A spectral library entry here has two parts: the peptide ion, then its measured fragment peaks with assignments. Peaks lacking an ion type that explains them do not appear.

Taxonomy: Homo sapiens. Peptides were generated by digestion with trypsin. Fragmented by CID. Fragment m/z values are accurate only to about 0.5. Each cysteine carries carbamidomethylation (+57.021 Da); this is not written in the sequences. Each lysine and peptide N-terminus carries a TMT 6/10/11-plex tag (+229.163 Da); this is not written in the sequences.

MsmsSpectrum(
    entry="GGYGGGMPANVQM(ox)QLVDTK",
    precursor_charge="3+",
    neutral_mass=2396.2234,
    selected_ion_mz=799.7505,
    mz=np.array([376.32, 377.31, 477.35, 478.35, 507.34, 574.37, 592.36, 593.41, 595.94, 673.40, 674.35, 691.42, 692.35, 733.55, 809.40, 854.24, 903.63, 932.54, 933.59, 1011.71, 1079.52, 1080.61, 1091.53, 1190.54, 1191.51, 1207.62, 1208.63, 1318.66]),
    intensity=np.array([17.57, 3.90, 12.45, 4.82, 2.96, 10.57, 36.28, 12.73, 18.32, 6.12, 3.12, 21.31, 11.06, 12.32, 25.59, 100.00, 44.80, 4.57, 2.77, 40.06, 3.23, 2.57, 4.37, 8.34, 5.93, 3.93, 3.67, 2.70]),
    ann=["y1", "y1 M+1", "y2", "y2 M+1", "b3", "y3-H2O", "y3", "y3 M+1", "b11 2+", "y4-H2O", "y4-H2O M+1", "y4", "y4 M+1", "b13 2+", "b7", "b15 2+", "b16 2+", "y6", "y6 M+1", "b18 2+", "y7", "y7 M+1", "b10", "b11", "b11 M+1", "y8", "y8 M+1", "b12"]
)
Certainty: 99%

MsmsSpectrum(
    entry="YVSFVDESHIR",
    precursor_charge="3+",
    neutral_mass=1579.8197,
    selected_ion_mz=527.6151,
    mz=np.array([175.16, 256.72, 288.19, 312.23, 321.36, 378.82, 393.29, 425.27, 428.32, 492.33, 493.43, 501.93, 512.32, 513.31, 521.66, 561.33, 562.41, 638.45, 641.32, 642.32, 647.40, 703.94, 708.37, 726.39, 727.38, 738.39, 756.36, 757.35, 825.43, 826.45, 855.44, 856.48, 940.48, 941.45, 1156.48]),
    intensity=np.array([11.44, 10.88, 15.88, 20.14, 8.84, 34.18, 7.65, 23.25, 22.96, 10.94, 4.67, 7.03, 44.87, 12.02, 27.86, 26.37, 6.94, 15.23, 29.74, 9.91, 19.37, 20.94, 10.28, 98.24, 35.08, 5.09, 100.00, 38.11, 24.23, 6.38, 13.92, 7.68, 16.55, 7.31, 4.82]),
    ann=["y1", "y4 2+", "y2", "y5-H2O 2+", "y5 2+", "y6 2+", "b1", "y3", "y7 2+", "b2", "b2 M+1", "y8 2+", "y4", "y4 M+1", "parent-H2O 3+", "b3-H2O", "b3-H2O M+1", "b9-H2O 2+", "y5", "y5 M+1", "b9 2+", "b10 2+", "b4-H2O", "b4", "b4 M+1", "y6-H2O", "y6", "y6 M+1", "b5", "b5 M+1", "y7", "y7 M+1", "b6", "b6 M+1", "b8"]
)
Certainty: 99%